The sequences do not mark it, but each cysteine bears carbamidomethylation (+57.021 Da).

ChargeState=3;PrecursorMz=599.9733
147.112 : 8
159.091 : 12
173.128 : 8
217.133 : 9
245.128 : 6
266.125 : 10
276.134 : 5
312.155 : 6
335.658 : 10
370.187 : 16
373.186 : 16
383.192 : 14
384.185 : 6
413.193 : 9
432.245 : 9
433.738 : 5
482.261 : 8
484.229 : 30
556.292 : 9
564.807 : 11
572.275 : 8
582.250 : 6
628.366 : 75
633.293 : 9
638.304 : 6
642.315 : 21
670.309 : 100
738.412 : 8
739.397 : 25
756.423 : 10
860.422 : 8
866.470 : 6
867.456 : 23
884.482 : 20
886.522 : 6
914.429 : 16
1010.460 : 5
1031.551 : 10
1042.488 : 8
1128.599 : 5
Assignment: HQFAWPFQQPVDAVK
Estimated probability: 0.99
Mods: none
Error: -1.0 ppm
Share of listed intensity explained: 88%
Bonds covered: 10 of 14
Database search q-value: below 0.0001
Protein: Bromodomain-containing protein 4 (BRD4, O60885)
Protein positions: 77-91
Protein's organism: Homo sapiens
Annotation:
ion	m/z
y1 +K	147.11
y4 +DAV	432.25
y6 +PV	628.37
y7 +Q	756.42
y8 +Q	884.48
y9 +F	1031.55
y10 +P	1128.60
y10²⁺	564.81
b2 +HQ	266.13
b3 +F	413.19
b4 +A	484.23
b5 +W	670.31
b5²⁺	335.66
b6²⁺ +P	384.19
b7 +F	914.43
b8 +Q	1042.49
y7-H2O	738.41
y7-NH3	739.40
y8-H2O	866.47
y8-NH3	867.46
y8-H2O²⁺	433.74
y10-NH3²⁺	556.29
a5	642.32
int PF-CO	217.13
int PF	245.13
int QF	276.13
int PVD	312.16
int PFQ	373.19
int PVDA	383.19
int PVDAV	482.26
imm(W)	159.09

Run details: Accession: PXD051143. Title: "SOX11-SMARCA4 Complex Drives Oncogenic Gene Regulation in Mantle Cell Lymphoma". Organism(s): Homo sapiens. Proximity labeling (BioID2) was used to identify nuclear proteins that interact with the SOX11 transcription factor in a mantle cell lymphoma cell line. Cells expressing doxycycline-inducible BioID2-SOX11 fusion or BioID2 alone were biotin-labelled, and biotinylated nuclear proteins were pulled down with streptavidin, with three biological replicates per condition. Sample details: strain: JVM2; material: nuclear protein extract; genotype: BioID2-SOX11 fusion; treatment: doxycycline 0.1 ug/mL and biotin 50 uM; time: 24 h; extract: streptavidin pull-down of biotinylated proteins. The peptides come from proteins digested with trypsin. Instrument: Orbitrap Fusion Lumos; fragmentation: HCD.